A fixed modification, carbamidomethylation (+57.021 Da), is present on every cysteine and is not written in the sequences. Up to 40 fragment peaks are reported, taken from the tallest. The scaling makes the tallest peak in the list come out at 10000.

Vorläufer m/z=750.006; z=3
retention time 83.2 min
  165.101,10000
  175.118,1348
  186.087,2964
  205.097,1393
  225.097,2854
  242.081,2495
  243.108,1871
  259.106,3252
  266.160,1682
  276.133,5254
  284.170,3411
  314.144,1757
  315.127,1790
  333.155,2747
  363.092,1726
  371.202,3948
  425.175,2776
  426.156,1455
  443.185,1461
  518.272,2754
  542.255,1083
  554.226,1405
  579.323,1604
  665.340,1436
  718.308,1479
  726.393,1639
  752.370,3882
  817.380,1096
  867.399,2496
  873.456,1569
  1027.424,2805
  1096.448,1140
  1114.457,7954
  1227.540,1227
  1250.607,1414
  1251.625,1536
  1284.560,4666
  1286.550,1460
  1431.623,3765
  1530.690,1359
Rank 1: FQGANAEVFGISCDSFFSHK (0.99)
Modified residues: only the fixed ones; Intensity explained: 69%; Cleavages seen: 14 of 19; Protein: Peroxiredoxin (bcp2, A0A0K2GIB3); Residues: 65-84; Neutral mass: 2246.996 Da; Order not shown by the fragments: F1-Q2, A4-E7, H19-K20
Assignments: y2 = 284.170; y3 = 371.202; y4 = 518.272; y5 = 665.340; y6 = 752.370; y7 = 867.399; y8 = 1027.424; y9 = 1114.457; y10 = 1227.540; y11 = 1284.560; y12 = 1431.623; y13 = 1530.690; b2 = 276.133; b3 = 333.155; b7 = 718.308; b8 = 817.380; y2-18 = 266.160; y9-18 = 1096.448; b2-17 = 259.106; int(QG) = 186.087; int(FG) = 205.097; int(SH) = 225.097; int(GAN) = 243.108; int(GANA) = 314.144; int(NAE) = 315.127; int(SCD) = 363.092

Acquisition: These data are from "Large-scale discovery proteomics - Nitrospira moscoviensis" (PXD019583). Sample from Nitrospira moscoviensis. Experimental condition: run type: fraction series; strain: M-1; genome: NZ_CP011801.1; material: cells; medium: NOB mineral salts medium with nitrite; setting: membrane bioreactor, steady state; extract: soluble protein fraction, high pH reversed-phase fractionated; fraction: high pH fraction 7. The peptides come from proteins digested with trypsin. The data come from Q Exactive.